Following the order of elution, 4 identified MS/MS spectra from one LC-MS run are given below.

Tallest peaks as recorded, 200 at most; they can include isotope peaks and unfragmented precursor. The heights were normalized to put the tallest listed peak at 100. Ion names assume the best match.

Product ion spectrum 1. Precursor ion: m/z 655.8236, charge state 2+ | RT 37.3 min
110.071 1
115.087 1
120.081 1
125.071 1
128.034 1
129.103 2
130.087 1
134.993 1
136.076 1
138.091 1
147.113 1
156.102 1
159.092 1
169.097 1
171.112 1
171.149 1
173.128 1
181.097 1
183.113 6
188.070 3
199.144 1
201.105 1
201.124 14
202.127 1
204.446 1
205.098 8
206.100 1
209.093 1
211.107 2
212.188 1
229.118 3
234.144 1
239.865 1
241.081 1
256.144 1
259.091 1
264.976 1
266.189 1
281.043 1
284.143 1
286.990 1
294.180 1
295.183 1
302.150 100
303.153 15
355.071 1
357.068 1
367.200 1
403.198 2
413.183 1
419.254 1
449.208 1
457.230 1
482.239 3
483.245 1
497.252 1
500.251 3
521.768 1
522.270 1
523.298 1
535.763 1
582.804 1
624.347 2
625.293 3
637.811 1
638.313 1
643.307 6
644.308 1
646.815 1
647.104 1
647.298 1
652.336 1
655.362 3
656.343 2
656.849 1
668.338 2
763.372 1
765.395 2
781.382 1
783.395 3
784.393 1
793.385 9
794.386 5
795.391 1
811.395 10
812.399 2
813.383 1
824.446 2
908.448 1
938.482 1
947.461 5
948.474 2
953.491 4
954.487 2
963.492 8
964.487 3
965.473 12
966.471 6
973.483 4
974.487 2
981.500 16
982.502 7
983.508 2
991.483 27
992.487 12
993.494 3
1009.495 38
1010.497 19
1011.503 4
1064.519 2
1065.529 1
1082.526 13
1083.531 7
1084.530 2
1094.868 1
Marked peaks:
| m/z | ion |
|---|---|
| 205.098 | y1 |
| 302.150 | y2 |
| 403.198 | y3 |
| 500.251 | y4 |
| 668.338 | y6 |
| 824.446 | y7 |
| 953.491 | y8 |
| 1082.526 | y9 |
| 229.118 | b2 |
| 643.307 | b5 |
| 811.395 | b7 |
| 908.448 | b8 |
| 1009.495 | b9 |
| 482.239 | y4-H2O |
| 1064.519 | y9-H2O |
| 211.107 | b2-H2O |
| 625.293 | b5-H2O |
| 793.385 | b7-H2O |
| 991.483 | b9-H2O |
| 201.124 | a2 |
| 783.395 | a7 |
| 981.500 | a9 |
| 646.815 | prec-H2O 2+ |
| 169.097 | internal-PA |
| 241.081 | internal-EE-H2O |
| 259.091 | internal-EE |
| 367.200 | internal-PAPT |
| 159.092 | imm W |
| 202.127 | a2 isotope |
| 206.100 | y1 isotope |
| 303.153 | y2 isotope |
| 483.245 | y4-H2O isotope |
| 644.308 | b5 isotope |
| 784.393 | a7 isotope |
| 794.386 | b7-H2O isotope |
| 795.391 | b7-H2O 2nd isotope |
| 812.399 | b7 isotope |
| 954.487 | y8 isotope |
| 982.502 | a9 isotope |
| 983.508 | a9 2nd isotope |
| 992.487 | b9-H2O isotope |
| 993.494 | b9-H2O 2nd isotope |
| 1010.497 | b9 isotope |
| 1011.503 | b9 2nd isotope |
| 1065.529 | y9-H2O isotope |
| 1083.531 | y9 isotope |
| 1084.530 | y9 2nd isotope |
Candidates, best first:
1. EVEERPAPTPW: confident, 99%

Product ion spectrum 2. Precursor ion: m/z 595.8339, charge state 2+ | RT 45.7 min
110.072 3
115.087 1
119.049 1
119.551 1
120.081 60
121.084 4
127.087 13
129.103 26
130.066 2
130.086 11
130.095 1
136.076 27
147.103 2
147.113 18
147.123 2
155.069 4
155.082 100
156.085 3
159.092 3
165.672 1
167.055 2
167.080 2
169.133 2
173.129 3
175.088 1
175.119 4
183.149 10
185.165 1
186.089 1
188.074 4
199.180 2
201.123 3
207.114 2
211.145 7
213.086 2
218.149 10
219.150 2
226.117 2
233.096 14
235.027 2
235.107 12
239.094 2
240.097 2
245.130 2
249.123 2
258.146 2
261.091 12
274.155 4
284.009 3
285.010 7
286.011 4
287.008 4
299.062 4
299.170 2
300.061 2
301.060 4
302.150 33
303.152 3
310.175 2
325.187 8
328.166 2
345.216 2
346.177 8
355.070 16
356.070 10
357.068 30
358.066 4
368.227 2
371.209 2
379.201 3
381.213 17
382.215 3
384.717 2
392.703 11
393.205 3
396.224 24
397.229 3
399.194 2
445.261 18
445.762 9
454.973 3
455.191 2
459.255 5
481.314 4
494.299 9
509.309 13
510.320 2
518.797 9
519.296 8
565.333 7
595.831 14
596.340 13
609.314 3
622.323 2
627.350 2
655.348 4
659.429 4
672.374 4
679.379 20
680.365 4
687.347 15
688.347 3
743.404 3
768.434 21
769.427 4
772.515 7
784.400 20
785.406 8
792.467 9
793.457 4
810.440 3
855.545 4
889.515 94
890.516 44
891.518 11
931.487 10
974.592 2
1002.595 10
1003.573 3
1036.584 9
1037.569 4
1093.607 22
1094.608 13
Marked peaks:
| m/z | ion |
|---|---|
| 147.113 | y1 |
| 218.149 | y2 |
| 381.213 | y3 |
| 494.299 | y4 |
| 565.333 | y5 |
| 679.379 | y6 |
| 792.467 | y7 |
| 889.515 | y8 |
| 445.261 | y8 2+ |
| 1036.584 | y9 |
| 518.797 | y9 2+ |
| 1093.607 | y10 |
| 155.082 | b2 |
| 302.150 | b3 |
| 810.440 | b8 |
| 129.103 | y1-H2O |
| 130.086 | y1-NH3 |
| 201.123 | y2-NH3 |
| 127.087 | a2 |
| 274.155 | a3 |
| 595.831 | prec 2+ |
| 183.149 | internal-PL-CO |
| 186.089 | internal-NA |
| 207.114 | internal-YA-CO |
| 211.145 | internal-PL |
| 235.107 | internal-YA |
| 245.130 | internal-FP |
| 299.170 | internal-LNA |
| 325.187 | internal-PLN |
| 396.224 | internal-PLNA |
| 509.309 | internal-PLNAI |
| 672.374 | internal-PLNAIY |
| 120.081 | imm F |
| 136.076 | imm Y |
| 121.084 | imm F isotope |
| 156.085 | b2 isotope |
| 219.150 | y2 isotope |
| 303.152 | b3 isotope |
| 382.215 | y3 isotope |
| 397.229 | internal-PLNA isotope |
| 445.762 | y8 2+ isotope |
| 519.296 | y9 2+ isotope |
| 890.516 | y8 isotope |
| 891.518 | y8 2nd isotope |
| 1094.608 | y10 isotope |
Candidates, best first:
1. PGFPLNAIYAK: confident, 99%

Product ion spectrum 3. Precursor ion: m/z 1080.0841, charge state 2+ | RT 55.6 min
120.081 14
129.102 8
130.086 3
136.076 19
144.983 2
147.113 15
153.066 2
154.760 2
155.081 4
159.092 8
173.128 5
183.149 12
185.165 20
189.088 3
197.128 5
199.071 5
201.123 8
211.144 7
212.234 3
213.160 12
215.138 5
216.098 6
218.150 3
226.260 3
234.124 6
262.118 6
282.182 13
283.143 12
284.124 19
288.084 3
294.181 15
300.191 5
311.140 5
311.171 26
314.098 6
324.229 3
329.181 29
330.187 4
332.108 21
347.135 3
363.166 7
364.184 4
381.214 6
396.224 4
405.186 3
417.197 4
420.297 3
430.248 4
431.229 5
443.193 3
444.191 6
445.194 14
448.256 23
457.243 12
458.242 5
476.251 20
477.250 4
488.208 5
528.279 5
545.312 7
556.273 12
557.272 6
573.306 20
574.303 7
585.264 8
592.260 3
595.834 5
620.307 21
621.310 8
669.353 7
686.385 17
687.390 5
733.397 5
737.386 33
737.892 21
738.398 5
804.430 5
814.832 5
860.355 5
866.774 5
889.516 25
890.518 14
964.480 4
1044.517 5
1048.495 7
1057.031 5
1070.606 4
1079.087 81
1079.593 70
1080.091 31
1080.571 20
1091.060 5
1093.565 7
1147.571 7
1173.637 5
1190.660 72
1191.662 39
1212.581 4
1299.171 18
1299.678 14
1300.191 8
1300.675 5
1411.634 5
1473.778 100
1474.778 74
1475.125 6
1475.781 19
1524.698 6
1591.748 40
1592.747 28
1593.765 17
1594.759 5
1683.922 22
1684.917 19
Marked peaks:
| m/z | ion |
|---|---|
| 147.113 | y1 |
| 218.150 | y2 |
| 381.214 | y3 |
| 889.516 | y8 |
| 1190.660 | y11 |
| 595.834 | y11 2+ |
| 1473.778 | y14 |
| 737.386 | y14 2+ |
| 1683.922 | y16 |
| 215.138 | b2 |
| 329.181 | b3 |
| 476.251 | b4 |
| 573.306 | b5 |
| 686.385 | b6 |
| 129.102 | y1-H2O |
| 130.086 | y1-NH3 |
| 201.123 | y2-NH3 |
| 364.184 | y3-NH3 |
| 1173.637 | y11-NH3 |
| 197.128 | b2-H2O |
| 311.171 | b3-H2O |
| 556.273 | b5-NH3 |
| 669.353 | b6-NH3 |
| 448.256 | a4 |
| 545.312 | a5 |
| 155.081 | internal-PG |
| 183.149 | internal-PI-CO |
| 211.144 | internal-PI |
| 216.098 | internal-TN |
| 234.124 | internal-NF-CO |
| 262.118 | internal-NF |
| 284.124 | internal-PGE |
| 363.166 | internal-TNF |
| 396.224 | internal-PLNA |
| 585.264 | internal-PGEPGF |
| 120.081 | imm F |
| 136.076 | imm Y |
| 330.187 | b3 isotope |
| 477.250 | b4 isotope |
| 557.272 | b5-NH3 isotope |
| 687.390 | b6 isotope |
| 737.892 | y14 2+ isotope |
| 738.398 | y14 2+ 2nd isotope |
| 890.518 | y8 isotope |
| 1191.662 | y11 isotope |
| 1474.778 | y14 isotope |
| 1475.781 | y14 2nd isotope |
| 1684.917 | y16 isotope |
Candidates, best first:
1. ITNFPIPGEPGFPLNAIYAK: confident, 99%

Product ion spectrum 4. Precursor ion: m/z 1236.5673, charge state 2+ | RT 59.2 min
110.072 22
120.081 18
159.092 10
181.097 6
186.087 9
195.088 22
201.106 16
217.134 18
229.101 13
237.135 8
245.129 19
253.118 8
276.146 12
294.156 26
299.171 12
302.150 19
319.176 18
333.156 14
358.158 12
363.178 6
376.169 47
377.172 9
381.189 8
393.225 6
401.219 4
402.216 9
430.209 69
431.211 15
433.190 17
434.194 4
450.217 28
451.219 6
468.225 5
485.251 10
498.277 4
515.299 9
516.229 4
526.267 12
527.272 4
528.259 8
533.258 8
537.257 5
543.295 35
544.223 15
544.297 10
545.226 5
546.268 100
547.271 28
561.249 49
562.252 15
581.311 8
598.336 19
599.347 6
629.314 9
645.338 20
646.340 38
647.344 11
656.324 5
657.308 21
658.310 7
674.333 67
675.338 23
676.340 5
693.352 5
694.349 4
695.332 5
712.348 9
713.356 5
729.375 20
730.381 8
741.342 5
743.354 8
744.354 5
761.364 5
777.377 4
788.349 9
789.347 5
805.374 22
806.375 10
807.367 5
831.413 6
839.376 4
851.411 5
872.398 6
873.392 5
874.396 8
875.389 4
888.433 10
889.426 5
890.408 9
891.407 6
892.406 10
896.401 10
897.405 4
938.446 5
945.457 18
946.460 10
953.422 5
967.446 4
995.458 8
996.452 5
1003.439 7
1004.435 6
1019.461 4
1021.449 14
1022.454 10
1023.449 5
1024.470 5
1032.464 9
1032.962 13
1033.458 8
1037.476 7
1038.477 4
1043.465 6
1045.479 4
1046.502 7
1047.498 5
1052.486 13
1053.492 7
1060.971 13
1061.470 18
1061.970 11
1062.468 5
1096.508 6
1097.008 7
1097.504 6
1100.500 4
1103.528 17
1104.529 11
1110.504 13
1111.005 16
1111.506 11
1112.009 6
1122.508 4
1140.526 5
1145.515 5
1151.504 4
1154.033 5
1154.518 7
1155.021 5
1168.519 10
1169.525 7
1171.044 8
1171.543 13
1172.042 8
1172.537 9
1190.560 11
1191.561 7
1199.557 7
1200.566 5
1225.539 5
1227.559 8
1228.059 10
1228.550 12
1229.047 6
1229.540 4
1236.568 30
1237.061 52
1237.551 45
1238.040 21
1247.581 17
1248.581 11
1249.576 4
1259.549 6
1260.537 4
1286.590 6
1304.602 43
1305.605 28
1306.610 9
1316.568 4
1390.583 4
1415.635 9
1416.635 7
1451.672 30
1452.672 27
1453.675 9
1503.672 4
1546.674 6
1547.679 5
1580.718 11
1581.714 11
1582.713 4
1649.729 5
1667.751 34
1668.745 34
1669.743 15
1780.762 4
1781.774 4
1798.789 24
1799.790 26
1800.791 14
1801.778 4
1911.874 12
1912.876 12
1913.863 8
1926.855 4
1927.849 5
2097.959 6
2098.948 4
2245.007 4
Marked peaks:
| m/z | ion |
|---|---|
| 253.118 | y2 |
| 546.268 | y5 |
| 645.338 | y6 |
| 831.413 | y7 |
| 888.433 | y8 |
| 945.457 | y9 |
| 1046.502 | y10 |
| 1103.528 | y11 |
| 1190.560 | y12 |
| 1247.581 | y13 |
| 1304.602 | y14 |
| 1451.672 | y15 |
| 1580.718 | y16 |
| 1667.751 | y17 |
| 1798.789 | y18 |
| 1911.874 | y19 |
| 1122.508 | y22 2+ |
| 1171.044 | y23 2+ |
| 229.101 | b2 |
| 376.169 | b3 |
| 433.190 | b4 |
| 561.249 | b5 |
| 674.333 | b6 |
| 805.374 | b7 |
| 892.406 | b8 |
| 1021.449 | b9 |
| 1168.519 | b10 |
| 1225.539 | b11 |
| 1926.855 | b19 |
| 1032.464 | b20 2+ |
| 1060.971 | b21 2+ |
| 1110.504 | b22 2+ |
| 528.259 | y5-H2O |
| 1286.590 | y14-H2O |
| 1649.729 | y17-H2O |
| 1780.762 | y18-H2O |
| 358.158 | b3-H2O |
| 544.223 | b5-NH3 |
| 656.324 | b6-H2O |
| 657.308 | b6-NH3 |
| 788.349 | b7-NH3 |
| 874.396 | b8-H2O |
| 1003.439 | b9-H2O |
| 1145.515 | b23-NH3 2+ |
| 201.106 | a2 |
| 533.258 | a5 |
| 646.340 | a6 |
| 777.377 | a7 |
| 1140.526 | a10 |
| 1227.559 | prec-H2O 2+ |
| 186.087 | internal-GQ |
| 195.088 | internal-HG |
| 217.134 | internal-PF-CO |
| 237.135 | internal-VH |
| 245.129 | internal-PF |
| 294.156 | internal-VHG |
| 299.171 | internal-GQL |
| 302.150 | internal-PFG |
| 333.156 | internal-FGQ |
| 381.189 | internal-HGVS |
| 393.225 | internal-VHGV |
| 430.209 | internal-PFGQ |
| 543.295 | internal-PFGQL |
| 110.072 | imm H |
| 120.081 | imm F |
| 159.092 | imm W |
| 377.172 | b3 isotope |
| 431.211 | internal-PFGQ isotope |
| 434.194 | b4 isotope |
| 544.297 | internal-PFGQL isotope |
| 545.226 | b5-NH3 isotope |
| 547.271 | y5 isotope |
| 562.252 | b5 isotope |
| 647.344 | a6 isotope |
| 658.310 | b6-NH3 isotope |
| 675.338 | b6 isotope |
| 676.340 | b6 2nd isotope |
| 789.347 | b7-NH3 isotope |
| 806.375 | b7 isotope |
| 946.460 | y9 isotope |
| 1004.435 | b9-H2O isotope |
| 1022.454 | b9 isotope |
| 1023.449 | b9 2nd isotope |
| 1032.962 | b20 2+ isotope |
| 1033.458 | b20 2+ 2nd isotope |
| 1047.498 | y10 isotope |
| 1061.470 | b21 2+ isotope |
| 1061.970 | b21 2+ 2nd isotope |
| 1062.468 | b21 2+ 3rd isotope |
| 1104.529 | y11 isotope |
| 1111.005 | b22 2+ isotope |
| 1111.506 | b22 2+ 2nd isotope |
| 1112.009 | b22 2+ 3rd isotope |
| 1169.525 | b10 isotope |
| 1171.543 | y23 2+ isotope |
| 1172.042 | y23 2+ 2nd isotope |
| 1172.537 | y23 2+ 3rd isotope |
| 1191.561 | y12 isotope |
| 1228.059 | prec-H2O 2+ isotope |
| 1228.550 | prec-H2O 2+ 2nd isotope |
| 1229.047 | prec-H2O 2+ 3rd isotope |
| 1248.581 | y13 isotope |
| 1249.576 | y13 2nd isotope |
| 1305.605 | y14 isotope |
| 1306.610 | y14 2nd isotope |
| 1452.672 | y15 isotope |
| 1453.675 | y15 2nd isotope |
| 1581.714 | y16 isotope |
| 1582.713 | y16 2nd isotope |
| 1668.745 | y17 isotope |
| 1669.743 | y17 2nd isotope |
| 1781.774 | y18-H2O isotope |
| 1799.790 | y18 isotope |
| 1800.791 | y18 2nd isotope |
| 1912.876 | y19 isotope |
| 1913.863 | y19 2nd isotope |
| 1927.849 | b19 isotope |
Candidates, best first:
1. MPFGQLMSEFGGSGTGGWVHGVSF: confident, 99%

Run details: The biological material was derived from Homo sapiens. The fragments were produced by HCD.